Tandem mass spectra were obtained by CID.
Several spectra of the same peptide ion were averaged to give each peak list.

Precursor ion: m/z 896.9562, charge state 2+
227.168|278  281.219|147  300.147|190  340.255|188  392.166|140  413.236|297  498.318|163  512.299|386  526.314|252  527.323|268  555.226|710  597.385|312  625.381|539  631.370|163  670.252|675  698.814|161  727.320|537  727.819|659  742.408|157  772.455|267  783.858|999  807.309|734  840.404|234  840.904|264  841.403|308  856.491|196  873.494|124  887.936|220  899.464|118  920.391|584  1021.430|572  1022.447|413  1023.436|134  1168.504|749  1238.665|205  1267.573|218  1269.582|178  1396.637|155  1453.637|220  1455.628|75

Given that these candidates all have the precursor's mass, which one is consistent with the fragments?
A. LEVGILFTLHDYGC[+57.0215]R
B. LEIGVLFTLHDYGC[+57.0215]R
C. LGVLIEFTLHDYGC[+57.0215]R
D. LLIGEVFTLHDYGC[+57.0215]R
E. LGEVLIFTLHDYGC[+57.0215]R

D (LLIGEVFTLHDYGC[+57.0215]R).

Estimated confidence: 99%
Peak annotations: 783.858 [y13++] | 1168.504 [y9] | 807.309 [y6] | 555.226 [y4] | 670.252 [y5] | 727.819 [y12++ 13C] | 920.391 [y7] | 1021.430 [y8] | 625.381 [b6] | 727.320 [y12++] | 1022.447 [y8 13C] | 597.385 [a6] | 841.403 [y14++ 13C2] | 413.236 [internal LIGE] | 227.168 [b2] | 772.455 [b7] | 840.904 [y14++ 13C] | 526.314 [b5] | 840.404 [y14++] | 887.936 [prec-H2O++] | 1453.637 [y12] | 1267.573 [y10] | 1238.665 [b11] | 300.147 [internal IGE] | 340.255 [b3] | 498.318 [a5] | 698.814 [y11++] | 392.166 [y3] | 1023.436 [y8 13C2] | 873.494 [b8]